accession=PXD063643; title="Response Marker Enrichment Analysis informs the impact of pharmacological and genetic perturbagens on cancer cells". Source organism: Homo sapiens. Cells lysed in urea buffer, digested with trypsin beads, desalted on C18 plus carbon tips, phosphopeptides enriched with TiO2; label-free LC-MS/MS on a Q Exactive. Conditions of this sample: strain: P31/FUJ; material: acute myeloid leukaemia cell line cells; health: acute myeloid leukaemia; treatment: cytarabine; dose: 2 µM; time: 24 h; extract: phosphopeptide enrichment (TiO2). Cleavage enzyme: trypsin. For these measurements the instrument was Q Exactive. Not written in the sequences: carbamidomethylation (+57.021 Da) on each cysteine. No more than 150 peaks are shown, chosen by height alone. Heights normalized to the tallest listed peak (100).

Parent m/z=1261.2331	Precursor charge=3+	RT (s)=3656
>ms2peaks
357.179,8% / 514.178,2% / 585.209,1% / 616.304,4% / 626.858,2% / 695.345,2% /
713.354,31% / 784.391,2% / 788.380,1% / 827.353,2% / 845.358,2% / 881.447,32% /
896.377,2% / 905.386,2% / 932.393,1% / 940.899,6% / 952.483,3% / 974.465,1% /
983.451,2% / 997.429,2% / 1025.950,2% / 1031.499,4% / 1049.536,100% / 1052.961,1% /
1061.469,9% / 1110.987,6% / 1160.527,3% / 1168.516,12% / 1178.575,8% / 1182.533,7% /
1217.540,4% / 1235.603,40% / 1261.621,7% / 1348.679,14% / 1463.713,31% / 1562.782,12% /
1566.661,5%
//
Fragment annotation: 616.304 (y6), 713.354 (y7), 357.179 (y7++), 784.391 (y8), 881.447 (y9), 952.483 (y10), 1049.536 (y11), 1178.575 (y12), 1235.603 (y13), 1348.679 (y14), 1463.713 (y15), 1562.782 (y16), 585.209 (b6), 845.358 (b8), 932.393 (b9), 1182.533 (b11), 695.345 (y7-H2O), 827.353 (b8-H2O), 1566.661 (b15-H3PO4), 905.386 (b18-H3PO4++), 940.899 (b19-H3PO4++), 997.429 (b20-H3PO4++), 1061.469 (b21-H3PO4++), 1110.987 (b22-H3PO4++), 1168.516 (b23-H3PO4++), 514.178 (internal PEGDD)
Peptide call: APEGDDFLSLHAES(+79.97)DGEGALQVDLGEPAPAPPAADSR
Confidence: fairly confident, 95%
Chemical formula: C158H242N43O63P; Monoisotopic mass: 3780.6792 Da; Precursor mass error: -0.5 ppm; Explained intensity: 92%; Backbone bonds with an ion: 15 of 36; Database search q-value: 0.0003; Species: Homo sapiens; Precursor neutral mass: 3780.677 Da; Order taken from the database: A1-D6, F7-L8, L10-H11, A12-Q21, P32-R37